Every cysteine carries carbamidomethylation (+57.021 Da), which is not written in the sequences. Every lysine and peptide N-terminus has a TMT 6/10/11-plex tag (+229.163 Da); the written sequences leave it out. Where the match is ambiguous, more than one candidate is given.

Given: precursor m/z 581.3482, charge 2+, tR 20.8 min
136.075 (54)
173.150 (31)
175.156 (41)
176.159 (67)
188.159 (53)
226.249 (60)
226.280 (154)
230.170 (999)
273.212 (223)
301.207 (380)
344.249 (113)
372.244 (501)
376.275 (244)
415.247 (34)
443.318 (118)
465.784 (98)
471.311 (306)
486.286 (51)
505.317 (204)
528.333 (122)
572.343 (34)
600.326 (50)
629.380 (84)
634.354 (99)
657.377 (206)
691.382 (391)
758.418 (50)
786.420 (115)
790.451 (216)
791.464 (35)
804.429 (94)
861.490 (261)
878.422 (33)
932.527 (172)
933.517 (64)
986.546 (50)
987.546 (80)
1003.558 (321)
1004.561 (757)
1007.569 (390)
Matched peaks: 376.275 (y1 +K) | 505.317 (y2 +E) | 634.354 (y3 +E) | 691.382 (y4 +G) | 790.451 (y5 +V) | 861.490 (y6 +A) | 301.207 (b1 +A) | 372.244 (b2 +A) | 471.311 (b3 +V) | 528.333 (b4 +G) | 657.377 (b5 +E) | 786.420 (b6 +E) | 273.212 (a1) | 344.249 (a2) | 443.318 (a3) | 629.380 (a5) | 758.418 (a6) | 572.343 (p-H2O(2+)) | 230.170 (intact tag)
Ranked matches:
1. AAVGEEK: 0.99
Molecular formula: C45[13C]8H90N10[15N]2O16 | Precursor error: +1.0 ppm | Cleavages seen: 6 of 6 | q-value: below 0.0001 | Species: Homo sapiens | Neutral mass: 1160.682 Da

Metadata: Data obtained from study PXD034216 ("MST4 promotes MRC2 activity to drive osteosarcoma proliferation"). Source organism: Homo sapiens. Peptides were produced with trypsin as the protease. Instrument: Orbitrap Fusion, HCD.